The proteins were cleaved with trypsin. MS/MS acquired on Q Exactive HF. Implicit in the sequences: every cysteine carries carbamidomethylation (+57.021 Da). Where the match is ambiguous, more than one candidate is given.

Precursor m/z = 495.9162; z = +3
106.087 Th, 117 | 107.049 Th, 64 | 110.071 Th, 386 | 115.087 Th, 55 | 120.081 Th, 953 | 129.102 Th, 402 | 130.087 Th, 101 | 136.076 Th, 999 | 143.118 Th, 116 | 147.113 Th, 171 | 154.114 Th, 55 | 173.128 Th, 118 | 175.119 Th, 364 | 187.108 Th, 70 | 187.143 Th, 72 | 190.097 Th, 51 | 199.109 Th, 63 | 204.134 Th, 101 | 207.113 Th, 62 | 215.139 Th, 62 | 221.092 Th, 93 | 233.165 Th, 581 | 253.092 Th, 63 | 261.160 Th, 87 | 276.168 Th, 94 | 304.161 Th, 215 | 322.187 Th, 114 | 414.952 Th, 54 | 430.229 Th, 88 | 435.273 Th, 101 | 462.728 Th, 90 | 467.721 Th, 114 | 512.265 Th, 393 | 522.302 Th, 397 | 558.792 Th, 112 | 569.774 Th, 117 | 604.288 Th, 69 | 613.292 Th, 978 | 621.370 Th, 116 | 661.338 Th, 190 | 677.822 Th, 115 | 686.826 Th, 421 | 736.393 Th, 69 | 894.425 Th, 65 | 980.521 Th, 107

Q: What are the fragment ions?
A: 120.081 [imm. F] | 136.076 [imm. Y] | 175.119 [y1] | 233.165 [a2] | 261.160 [b2] | 304.161 [y2] | 462.728 [y7 2+] | 512.265 [y8 2+] | 569.774 [y9 2+] | 604.288 [y10-H2O 2+] | 613.292 [y10 2+] | 677.822 [y11-H2O 2+] | 686.826 [y11 2+]

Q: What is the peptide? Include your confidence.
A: LFSDVATRYEER (confident)